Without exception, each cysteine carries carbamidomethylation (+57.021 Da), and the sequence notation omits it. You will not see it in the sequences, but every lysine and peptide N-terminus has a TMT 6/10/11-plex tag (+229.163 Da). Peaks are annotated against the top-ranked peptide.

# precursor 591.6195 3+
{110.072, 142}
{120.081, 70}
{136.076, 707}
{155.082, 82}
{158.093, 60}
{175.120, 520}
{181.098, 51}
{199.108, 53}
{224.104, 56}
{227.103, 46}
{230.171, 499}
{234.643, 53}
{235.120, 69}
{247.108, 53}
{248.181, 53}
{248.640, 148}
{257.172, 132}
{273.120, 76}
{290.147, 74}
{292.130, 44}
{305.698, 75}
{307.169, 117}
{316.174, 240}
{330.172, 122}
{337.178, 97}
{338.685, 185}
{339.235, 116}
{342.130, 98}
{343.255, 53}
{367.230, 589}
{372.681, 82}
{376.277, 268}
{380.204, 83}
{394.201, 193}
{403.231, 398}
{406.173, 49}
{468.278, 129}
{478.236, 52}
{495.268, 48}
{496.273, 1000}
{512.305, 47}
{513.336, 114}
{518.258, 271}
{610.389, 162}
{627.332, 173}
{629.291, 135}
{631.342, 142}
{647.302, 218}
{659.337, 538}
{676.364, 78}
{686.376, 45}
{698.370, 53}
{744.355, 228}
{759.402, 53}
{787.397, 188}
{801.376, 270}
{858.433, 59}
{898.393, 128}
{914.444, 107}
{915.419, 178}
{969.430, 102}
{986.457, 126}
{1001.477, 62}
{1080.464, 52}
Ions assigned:
y(1) 175.120
y(2) 290.147
y(3) 403.231
y(4) 518.258
y(5) 647.302
y(6) 744.355
y(6) 2+ 372.681
y(7) 801.376
y(8) 915.419
y(9) 986.457
b(1) 367.230
b(2) 496.273
b(2) 2+ 248.640
b(3) 659.337
b(3) 2+ 330.172
b(4) 787.397
b(4) 2+ 394.201
b(5) 858.433
y(1)-NH3 158.093
y(2)-NH3 273.120
y(5)-H2O 629.291
y(8)-NH3 898.393
y(9)-NH3 969.430
a(1) 339.235
a(2) 468.278
a(3) 631.342
a(4) 759.402
GP internal 155.082
PE-CO internal 199.108
PE internal 227.103
YQ internal 292.130
PED internal 342.130
immonium H 110.072
immonium Y 136.076
tag ion 230.171
Call: HEYQANGPEDLN[+0.9840]R
Posterior probability: 0.99
Modified residues: deamidation on N12
Elemental formula: C72[13C]4H114N21[15N]O27
Cleavages seen: 12 of 12
Neutral mass: 1771.837 Da

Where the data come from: This sample is of Mus musculus origin.